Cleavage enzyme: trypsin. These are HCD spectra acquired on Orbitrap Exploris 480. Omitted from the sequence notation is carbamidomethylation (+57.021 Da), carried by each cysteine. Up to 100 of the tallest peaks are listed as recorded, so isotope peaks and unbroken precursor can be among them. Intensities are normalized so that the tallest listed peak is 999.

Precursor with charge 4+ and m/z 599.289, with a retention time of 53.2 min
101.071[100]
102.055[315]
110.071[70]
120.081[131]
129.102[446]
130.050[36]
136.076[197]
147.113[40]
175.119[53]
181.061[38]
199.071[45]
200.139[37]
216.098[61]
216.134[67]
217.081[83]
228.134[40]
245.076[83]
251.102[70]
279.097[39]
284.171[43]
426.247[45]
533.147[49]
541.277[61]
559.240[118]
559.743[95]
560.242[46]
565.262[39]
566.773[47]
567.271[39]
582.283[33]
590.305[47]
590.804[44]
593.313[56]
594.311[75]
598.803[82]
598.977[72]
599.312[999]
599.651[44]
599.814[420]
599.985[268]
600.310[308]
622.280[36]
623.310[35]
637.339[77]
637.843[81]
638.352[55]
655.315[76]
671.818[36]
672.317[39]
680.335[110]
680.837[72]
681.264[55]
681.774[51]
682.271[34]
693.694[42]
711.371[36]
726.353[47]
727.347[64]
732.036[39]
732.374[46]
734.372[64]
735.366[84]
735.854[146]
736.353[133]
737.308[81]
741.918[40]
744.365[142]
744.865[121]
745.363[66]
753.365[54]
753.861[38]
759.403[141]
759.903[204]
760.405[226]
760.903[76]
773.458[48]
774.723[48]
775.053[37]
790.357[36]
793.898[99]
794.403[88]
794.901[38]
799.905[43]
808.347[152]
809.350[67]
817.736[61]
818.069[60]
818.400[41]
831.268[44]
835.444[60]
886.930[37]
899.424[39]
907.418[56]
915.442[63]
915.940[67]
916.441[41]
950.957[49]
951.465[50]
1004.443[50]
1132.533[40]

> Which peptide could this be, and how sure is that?
SKDYAGDAVQNIKDYANDAAHK [0.99]

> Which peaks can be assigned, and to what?
ion	m/z
Imm-Q	101.071
Imm-H	110.071
y1-H2O	129.102
Imm-Y	136.076
y1	147.113
b2	216.134
y2	284.171
y4	426.247
y5	541.277
b5	565.262
y10++	566.773
y10++ isotope	567.271
b6	622.280
y11++	623.310
y6	655.315
y12-NH3++	671.818
y12-NH3++ isotope	672.317
y12++	680.335
y12++ isotope	680.837
y7	726.353
y13-H2O++	735.366
y13-NH3++	735.854
y13-NH3++ isotope	736.353
b7	737.308
y13++	744.365
y13++ isotope	744.865
y13++ 2nd isotope	745.363
b14++	753.365
b14++ isotope	753.861
y14++	793.898
y14++ isotope	794.403
y14++ 2nd isotope	794.901
b8	808.347
b8 isotope	809.350
y16++	886.930
b9	907.418
y17++	915.442
y17++ isotope	915.940
y17++ 2nd isotope	916.441
y18++	950.957
y18++ isotope	951.465
y9	1004.443
y10	1132.533

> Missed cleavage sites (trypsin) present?
Yes; the enzyme missed 2, after K2 and K13.

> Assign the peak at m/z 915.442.
That peak, m/z 915.442, is y17++: the last 17 residues (GDAVQNIKDYANDAAHK), charge 2+.

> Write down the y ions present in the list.
y1, y2, y4, y5, y6, y7, y9, y10, y11, y12, y13, y14, y16, y17 and y18.